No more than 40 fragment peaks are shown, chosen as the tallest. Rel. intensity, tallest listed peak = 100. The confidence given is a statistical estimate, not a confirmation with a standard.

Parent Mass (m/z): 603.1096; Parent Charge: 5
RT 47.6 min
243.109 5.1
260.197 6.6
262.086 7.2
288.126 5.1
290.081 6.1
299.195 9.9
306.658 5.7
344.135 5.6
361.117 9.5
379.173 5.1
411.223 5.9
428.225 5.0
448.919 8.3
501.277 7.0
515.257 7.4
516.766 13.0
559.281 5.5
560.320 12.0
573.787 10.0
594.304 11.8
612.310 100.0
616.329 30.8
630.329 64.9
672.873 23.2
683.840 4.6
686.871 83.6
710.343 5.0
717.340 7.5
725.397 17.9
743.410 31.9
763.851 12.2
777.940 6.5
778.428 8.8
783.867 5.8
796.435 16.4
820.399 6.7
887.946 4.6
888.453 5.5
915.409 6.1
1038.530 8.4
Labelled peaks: y4 (428.23); y5 +S (515.26); y6 +P (612.31); y6 2+ (306.66); y7 +L (725.40); y8 +A (796.44); y10 +NQ (1038.53); y13 2+ +EAQ (683.84); y14 2+ +C(+57.02) (763.85); y15 2+ +I (820.40); b8 2+ (516.77); b10 2+ +GG (573.79); b11 2+ +I (630.33); b12 2+ +I (686.87); b13 2+ +I (743.41); b15 2+ +C(+57.02)E (887.95); y6-H2O (594.30); y8-H2O (778.43); internal-QN (243.11); internal-C(+57.02)E-CO (262.09); internal-C(+57.02)E (290.08); internal-C(+57.02)EA (361.12); internal-PSGH (379.17); b15 2+ isotope (888.45)
Best candidate: FRVDRKDDGGIIIC(+57.02)EAQNQALPSGHSK [near certain]
Formula: C127H207N41O42S | Monoisotopic mass: 3010.5043 Da | Precursor mass error: +2.4 ppm | Protein match: Cell adhesion molecule 4 (CADM4, Q8NFZ8) | Species: Homo sapiens

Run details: Sampled organism(s): Homo sapiens. The sample: strain: U2OS; treatment: hydroxyurea; time: 2 h; extract: His10-SUMO-2 conjugate purification (denaturing). The peptides come from proteins digested with trypsin. Fragmented using HCD.